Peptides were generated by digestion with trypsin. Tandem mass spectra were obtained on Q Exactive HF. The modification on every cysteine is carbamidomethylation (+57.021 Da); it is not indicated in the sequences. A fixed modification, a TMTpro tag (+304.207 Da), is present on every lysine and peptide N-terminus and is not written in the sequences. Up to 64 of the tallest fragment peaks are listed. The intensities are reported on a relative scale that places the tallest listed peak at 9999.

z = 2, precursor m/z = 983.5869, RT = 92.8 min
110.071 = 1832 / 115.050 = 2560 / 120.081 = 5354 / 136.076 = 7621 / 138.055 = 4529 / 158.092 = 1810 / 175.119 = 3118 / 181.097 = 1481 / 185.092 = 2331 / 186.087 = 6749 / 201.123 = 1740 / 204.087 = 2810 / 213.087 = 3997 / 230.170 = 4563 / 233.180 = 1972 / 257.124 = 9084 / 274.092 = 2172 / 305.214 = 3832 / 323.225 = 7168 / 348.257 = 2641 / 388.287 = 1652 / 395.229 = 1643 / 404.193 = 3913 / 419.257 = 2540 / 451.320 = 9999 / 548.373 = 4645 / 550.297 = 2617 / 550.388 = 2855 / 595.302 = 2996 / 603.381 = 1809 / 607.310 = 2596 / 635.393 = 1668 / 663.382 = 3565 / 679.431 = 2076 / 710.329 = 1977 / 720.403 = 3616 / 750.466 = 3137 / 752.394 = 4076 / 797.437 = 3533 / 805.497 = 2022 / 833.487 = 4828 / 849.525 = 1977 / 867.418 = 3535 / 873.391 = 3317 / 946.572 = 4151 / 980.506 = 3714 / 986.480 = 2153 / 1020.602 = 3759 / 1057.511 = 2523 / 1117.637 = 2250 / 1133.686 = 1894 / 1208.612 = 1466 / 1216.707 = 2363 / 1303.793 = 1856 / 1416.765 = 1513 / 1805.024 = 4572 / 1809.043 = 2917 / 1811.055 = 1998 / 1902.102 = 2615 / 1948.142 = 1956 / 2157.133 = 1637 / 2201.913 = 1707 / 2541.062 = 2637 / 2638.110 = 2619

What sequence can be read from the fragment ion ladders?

The precursor appears at m/z 983.5869 with charge 2+; its neutral mass is 1965.159 Da.

We read the y series from the C-terminus, starting from water plus a proton (19.018):
y1 451.320: +432.302 = K(+304.21)
y2 550.388: +99.068 = V
y3 679.431: +129.043 = E
y4 750.466: +71.035 = A
y? 1020.602: +270.136 = maybe N + R; order not shown
y? 1133.686: +113.084 = L/I
y? 1303.793: +170.107 = maybe A + V, or G + L/I; order not shown
Delta mass, final y ion to intact peptide (MH+): 662.37 = an unread stretch

Reading from the N-terminal end, the b series starts at a proton (1.007):
b1 419.257: +418.250 = N with the terminal +304.21
b2 550.297: +131.040 = M
b3 663.382: +113.085 = L/I
b4 720.403: +57.021 = G
b5 833.487: +113.084 = L/I
b6 946.572: +113.085 = L/I
b8 1117.637: +171.065 = maybe G + N; order not shown
b9 1216.707: +99.070 = V

What the steps support is NMLGLL<gap 171.065>VAEVK; they leave the rest open. Mass does not tell L from I, so L stands for either.

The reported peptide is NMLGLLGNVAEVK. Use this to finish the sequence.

The gap of 171.065 is GN, calculated 171.064.
Calculated mass 1965.158 Da; observed 1965.159 Da.

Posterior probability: 99%
What each peak is: y1 451.320; y2 550.388; y3 679.431; y4 750.466; y7 1020.602; y8 1133.686; y10 1303.793; b1 419.257; b2 550.297; b3 663.382; b4 720.403; b5 833.487; b6 946.572; b8 1117.637; b9 1216.707; a3 635.393; a5 805.497; cleaved tag 305.214